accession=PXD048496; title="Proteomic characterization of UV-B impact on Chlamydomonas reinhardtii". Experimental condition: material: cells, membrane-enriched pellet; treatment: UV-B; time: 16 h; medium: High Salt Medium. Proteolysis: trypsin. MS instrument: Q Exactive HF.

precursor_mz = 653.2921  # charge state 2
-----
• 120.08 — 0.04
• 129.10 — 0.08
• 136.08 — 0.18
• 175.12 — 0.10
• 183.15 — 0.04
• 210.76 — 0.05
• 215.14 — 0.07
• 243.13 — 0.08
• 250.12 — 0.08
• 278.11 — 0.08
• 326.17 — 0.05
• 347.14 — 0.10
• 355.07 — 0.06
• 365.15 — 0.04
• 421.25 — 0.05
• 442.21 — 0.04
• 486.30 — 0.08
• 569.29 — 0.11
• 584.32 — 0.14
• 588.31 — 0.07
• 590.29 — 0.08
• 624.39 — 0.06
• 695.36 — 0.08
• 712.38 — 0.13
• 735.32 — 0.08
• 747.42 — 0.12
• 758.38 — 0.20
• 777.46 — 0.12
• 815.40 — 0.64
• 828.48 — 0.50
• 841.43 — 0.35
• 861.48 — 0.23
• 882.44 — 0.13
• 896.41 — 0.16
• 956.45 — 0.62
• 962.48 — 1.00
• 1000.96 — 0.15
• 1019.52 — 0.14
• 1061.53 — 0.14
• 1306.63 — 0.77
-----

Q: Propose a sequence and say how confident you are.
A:
#1 ADYDEQYFVR | 99%

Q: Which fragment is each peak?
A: {"956.45": "y7", "841.43": "y6", "136.08": "imm Y", "584.32": "y4", "712.38": "y5", "175.12": "y1", "695.36": "y5-NH3", "421.25": "y3", "120.08": "imm F"}

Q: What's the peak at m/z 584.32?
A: The ion at m/z 584.32 is y4, corresponding to the last 4 residues (YFVR), charge 1+.

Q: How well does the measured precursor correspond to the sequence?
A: Error +1.8 ppm vs. calculated m/z 653.2909.

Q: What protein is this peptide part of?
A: Uncharacterized protein (CHLRE_06g292400v5, A8JFN5), residues 109 to 118.

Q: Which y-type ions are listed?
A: y1, y3, y4, y5, y6 and y7.